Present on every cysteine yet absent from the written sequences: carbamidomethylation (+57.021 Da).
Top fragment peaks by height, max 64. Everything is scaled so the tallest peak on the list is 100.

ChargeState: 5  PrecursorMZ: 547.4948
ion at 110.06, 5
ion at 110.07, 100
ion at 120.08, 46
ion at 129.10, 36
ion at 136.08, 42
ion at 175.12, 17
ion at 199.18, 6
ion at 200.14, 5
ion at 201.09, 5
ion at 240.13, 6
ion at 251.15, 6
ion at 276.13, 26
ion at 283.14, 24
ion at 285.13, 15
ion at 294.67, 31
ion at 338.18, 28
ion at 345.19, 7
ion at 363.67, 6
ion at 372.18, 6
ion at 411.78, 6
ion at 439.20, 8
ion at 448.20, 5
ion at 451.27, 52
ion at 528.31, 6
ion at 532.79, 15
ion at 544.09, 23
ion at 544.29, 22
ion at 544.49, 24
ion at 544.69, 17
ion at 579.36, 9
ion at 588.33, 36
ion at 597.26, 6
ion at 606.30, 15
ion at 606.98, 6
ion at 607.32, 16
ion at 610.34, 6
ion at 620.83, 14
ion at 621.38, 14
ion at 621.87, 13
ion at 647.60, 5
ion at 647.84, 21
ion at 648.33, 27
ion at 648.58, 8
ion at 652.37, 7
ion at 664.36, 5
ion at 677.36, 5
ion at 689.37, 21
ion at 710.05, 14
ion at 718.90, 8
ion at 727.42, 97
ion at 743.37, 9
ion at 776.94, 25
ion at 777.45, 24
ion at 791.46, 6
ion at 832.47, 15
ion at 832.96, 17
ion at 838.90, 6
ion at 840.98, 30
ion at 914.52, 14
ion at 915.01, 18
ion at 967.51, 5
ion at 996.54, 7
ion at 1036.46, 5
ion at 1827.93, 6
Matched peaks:
110.07: immonium H
120.08: b(2)-H2O^2+
136.08: immonium Y
175.12: y(1)
240.13: b(2)-NH3
251.15: int(HL)
276.13: int(FQ)
285.13: int(FH)
294.67: y(4)^2+
338.18: y(2)
345.19: y(5)^2+
363.67: b(6)-NH3^2+
372.18: b(6)^2+
439.20: int(YFQ)
448.20: int(FHY)
451.27: y(3)
544.09: precursor-NH3^5+
544.29: precursor-NH3^5+ isotope
544.49: precursor-NH3^5+ 2nd isotope
544.69: precursor-NH3^5+ 3rd isotope
588.33: y(4)
606.30: b(5)
606.98: b(15)^3+
621.38: y(10)^2+
664.36: y(16)^3+
689.37: y(5)
710.05: y(17)^3+
718.90: y(12)-NH3^2+
727.42: y(12)^2+
743.37: b(6)
776.94: y(13)^2+
832.47: y(14)-NH3^2+
832.96: y(14)-NH3^2+ isotope
840.98: y(14)^2+
914.52: y(15)^2+
1036.46: b(8)-NH3
Peptide call: KQAMFHYFQVPDRLGILTHLYR
Assignment confidence: 0.99
Close rivals: nothing close
Protein match: N-acetyl-D-glucosamine kinase (NAGK, Q9UJ70)
Species: Homo sapiens
Observed mass: 2732.438 Da
Residues the ladder does not order: K1-F5, P11-D12, R13-G15

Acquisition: This sample is of Homo sapiens origin. Fragmentation technique: HCD.